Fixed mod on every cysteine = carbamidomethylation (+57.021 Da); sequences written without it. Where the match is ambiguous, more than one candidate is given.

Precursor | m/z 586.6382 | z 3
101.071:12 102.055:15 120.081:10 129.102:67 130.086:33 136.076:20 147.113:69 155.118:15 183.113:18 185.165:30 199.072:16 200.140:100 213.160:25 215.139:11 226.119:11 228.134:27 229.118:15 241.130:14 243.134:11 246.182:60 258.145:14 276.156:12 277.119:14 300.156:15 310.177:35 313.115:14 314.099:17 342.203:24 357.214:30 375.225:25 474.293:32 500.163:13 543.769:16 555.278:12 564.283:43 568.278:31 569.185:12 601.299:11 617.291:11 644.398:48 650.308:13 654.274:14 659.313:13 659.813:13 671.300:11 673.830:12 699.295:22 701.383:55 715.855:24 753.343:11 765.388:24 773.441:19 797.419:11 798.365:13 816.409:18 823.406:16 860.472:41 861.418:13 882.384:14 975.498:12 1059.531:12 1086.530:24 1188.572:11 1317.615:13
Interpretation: NIVLEEDKDPNTLEK as its M+1 isotope
Reliability: 0.90
Calculated mass: 1755.8891 Da; Explained intensity: 42%; Residues whose order the peaks leave open: N1-I2, D7-K8, P10-L13
Annotation: y1 +K at 147.113, y2 +E at 276.156, y6 at 701.383, y7 +D at 816.409, y9 +DK at 1059.531, y10 +E at 1188.572, y11 +E at 1317.615, y11(2+) at 659.313, y12(2+) +L at 715.855, y13(2+) +V at 765.388, b2 +NI at 228.134, y1-18 at 129.102, y1-17 at 130.086, y2-18 at 258.145, y11-18(2+) at 650.308, b3-17 at 310.177, a2 at 200.140, internal VLE at 342.203, internal PNTLE at 555.278, Imm-E at 102.055, y11(2+) 13C at 659.813

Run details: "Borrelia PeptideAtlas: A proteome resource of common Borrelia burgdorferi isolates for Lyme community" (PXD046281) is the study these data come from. Source species: Borreliella burgdorferi. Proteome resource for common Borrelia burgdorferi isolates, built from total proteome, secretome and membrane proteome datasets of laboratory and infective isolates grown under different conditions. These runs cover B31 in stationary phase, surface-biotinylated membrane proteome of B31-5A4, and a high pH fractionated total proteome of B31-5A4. Sample details: run type: fraction series; strain: B31-5A4; extract: total proteome, high pH reversed-phase fractionation; fraction: fraction 6.